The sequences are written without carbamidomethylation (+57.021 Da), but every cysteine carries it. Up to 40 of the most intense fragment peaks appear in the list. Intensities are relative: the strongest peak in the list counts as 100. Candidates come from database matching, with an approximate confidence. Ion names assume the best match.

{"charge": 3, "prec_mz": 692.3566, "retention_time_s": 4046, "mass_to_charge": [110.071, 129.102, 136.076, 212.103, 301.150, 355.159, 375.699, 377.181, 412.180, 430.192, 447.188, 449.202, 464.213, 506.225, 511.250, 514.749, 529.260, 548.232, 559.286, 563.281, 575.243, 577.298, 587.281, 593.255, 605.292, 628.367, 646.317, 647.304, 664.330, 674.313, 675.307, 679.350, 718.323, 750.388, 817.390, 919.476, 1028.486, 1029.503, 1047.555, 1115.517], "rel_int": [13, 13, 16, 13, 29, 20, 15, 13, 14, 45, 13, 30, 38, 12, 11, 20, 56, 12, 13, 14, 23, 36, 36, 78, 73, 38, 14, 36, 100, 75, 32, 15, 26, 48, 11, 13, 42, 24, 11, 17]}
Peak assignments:
750.388 → b7
1028.486 → y9
718.323 → y6
514.749 → y9(2+)
1115.517 → y10
375.699 → b7(2+)
679.350 → b6
110.071 → immonium H
817.390 → y7
1047.555 → b10
Proposed sequence: HNTIVNAPLSPNVGSDHFR - 90%
Elemental formula: C90H139N29O28
Error: +6.5 ppm
Intensity explained: 19%
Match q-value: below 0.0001
Measured neutral mass: 2074.048 Da
Residues the ladder does not order: H1-N6, P8-L9, P11-N12, G14-R19

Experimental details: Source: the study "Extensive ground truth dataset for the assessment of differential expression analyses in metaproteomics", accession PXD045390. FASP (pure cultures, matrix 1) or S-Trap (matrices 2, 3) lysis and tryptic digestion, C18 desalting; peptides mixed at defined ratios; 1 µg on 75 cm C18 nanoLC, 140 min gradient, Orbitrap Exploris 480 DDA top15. The enzyme used for digestion was trypsin. Peptides were fragmented with HCD and the spectra were recorded on Orbitrap Exploris 480.